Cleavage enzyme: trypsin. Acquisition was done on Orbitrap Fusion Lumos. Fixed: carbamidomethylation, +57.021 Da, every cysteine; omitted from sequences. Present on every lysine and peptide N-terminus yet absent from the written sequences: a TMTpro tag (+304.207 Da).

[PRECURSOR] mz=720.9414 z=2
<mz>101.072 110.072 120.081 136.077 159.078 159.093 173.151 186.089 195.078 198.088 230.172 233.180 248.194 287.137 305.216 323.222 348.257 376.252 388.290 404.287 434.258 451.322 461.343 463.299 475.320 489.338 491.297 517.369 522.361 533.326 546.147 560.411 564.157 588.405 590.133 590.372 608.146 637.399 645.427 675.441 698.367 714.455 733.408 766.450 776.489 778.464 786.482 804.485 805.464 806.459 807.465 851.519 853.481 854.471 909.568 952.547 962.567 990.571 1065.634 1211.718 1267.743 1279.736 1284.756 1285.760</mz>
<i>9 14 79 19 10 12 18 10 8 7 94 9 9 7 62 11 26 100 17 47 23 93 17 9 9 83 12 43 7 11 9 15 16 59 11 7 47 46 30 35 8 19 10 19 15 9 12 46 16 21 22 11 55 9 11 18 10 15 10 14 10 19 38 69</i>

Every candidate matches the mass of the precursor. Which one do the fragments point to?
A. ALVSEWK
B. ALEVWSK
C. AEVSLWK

A: ALVSEWK.

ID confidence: very high
Marked peaks:
* 159.093 = imm(W)
* 305.216 = tag ion
* 348.257 = a1
* 376.252 = b1
* 451.322 = y1
* 461.343 = a2
* 489.338 = b2
* 533.326 = y6(2+)
* 560.411 = a3
* 588.405 = b3
* 637.399 = y2
* 675.441 = b4
* 766.450 = y3
* 776.489 = a5
* 786.482 = b5-H2O
* 804.485 = b5
* 853.481 = y4
* 952.547 = y5
* 962.567 = a6
* 990.571 = b6
* 1065.634 = y6